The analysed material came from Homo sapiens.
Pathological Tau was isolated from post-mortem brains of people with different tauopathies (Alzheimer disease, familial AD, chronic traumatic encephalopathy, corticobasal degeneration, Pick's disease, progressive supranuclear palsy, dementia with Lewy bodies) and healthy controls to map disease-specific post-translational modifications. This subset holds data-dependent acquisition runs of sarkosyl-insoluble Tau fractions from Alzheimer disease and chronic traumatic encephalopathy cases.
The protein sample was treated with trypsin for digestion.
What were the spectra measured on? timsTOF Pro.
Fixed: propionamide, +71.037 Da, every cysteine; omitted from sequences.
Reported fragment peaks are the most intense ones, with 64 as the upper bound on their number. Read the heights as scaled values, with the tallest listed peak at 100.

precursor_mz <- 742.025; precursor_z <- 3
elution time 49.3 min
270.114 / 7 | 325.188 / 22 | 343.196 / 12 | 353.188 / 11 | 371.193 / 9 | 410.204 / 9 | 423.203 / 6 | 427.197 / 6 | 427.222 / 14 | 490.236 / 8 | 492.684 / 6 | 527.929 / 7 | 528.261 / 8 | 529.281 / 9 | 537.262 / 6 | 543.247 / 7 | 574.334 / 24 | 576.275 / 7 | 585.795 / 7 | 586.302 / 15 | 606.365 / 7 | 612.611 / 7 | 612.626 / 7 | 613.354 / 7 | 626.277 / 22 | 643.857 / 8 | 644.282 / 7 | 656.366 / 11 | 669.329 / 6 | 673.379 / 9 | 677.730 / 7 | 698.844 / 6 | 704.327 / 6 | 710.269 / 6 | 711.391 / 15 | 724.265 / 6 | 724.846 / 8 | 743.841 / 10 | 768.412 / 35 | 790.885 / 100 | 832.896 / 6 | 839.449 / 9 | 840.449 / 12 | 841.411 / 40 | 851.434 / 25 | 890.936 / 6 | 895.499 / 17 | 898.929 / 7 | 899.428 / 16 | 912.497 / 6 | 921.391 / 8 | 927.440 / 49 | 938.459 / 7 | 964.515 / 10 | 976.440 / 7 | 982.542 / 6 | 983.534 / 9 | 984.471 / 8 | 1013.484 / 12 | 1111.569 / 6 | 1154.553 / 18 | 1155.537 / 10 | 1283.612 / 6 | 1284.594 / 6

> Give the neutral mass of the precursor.
2223.053 Da; that is (m/z − 1.00728) times 3.

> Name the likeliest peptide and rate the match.
EAGIGDTPSLEDEAAGHVTQAR, probability 99%

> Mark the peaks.
343.196 -> a4, 353.188 -> b4-H2O, 371.193 -> b4, 410.204 -> b5-H2O, 427.222 -> PSLE internal, 543.247 -> b6, 574.334 -> y5, 626.277 -> b7-H2O, 644.282 -> b7, 698.844 -> y13++, 711.391 -> y6, 768.412 -> y7, 790.885 -> y15++, 832.896 -> y16-NH3++, 839.449 -> y8, 841.411 -> y16++, 898.929 -> y17++, 927.440 -> y18++, 1154.553 -> y11, 1283.612 -> y12

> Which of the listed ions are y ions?
y5, y6, y7, y8, y11, y12, y13, y15, y16, y17 and y18.

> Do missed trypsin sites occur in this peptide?
Missed cleavages: none.

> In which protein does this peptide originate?
Isoform Fetal-tau of Microtubule-associated protein tau (MAPT, P10636-2), residues 47 to 68 (other genes whose proteins hold it: 3).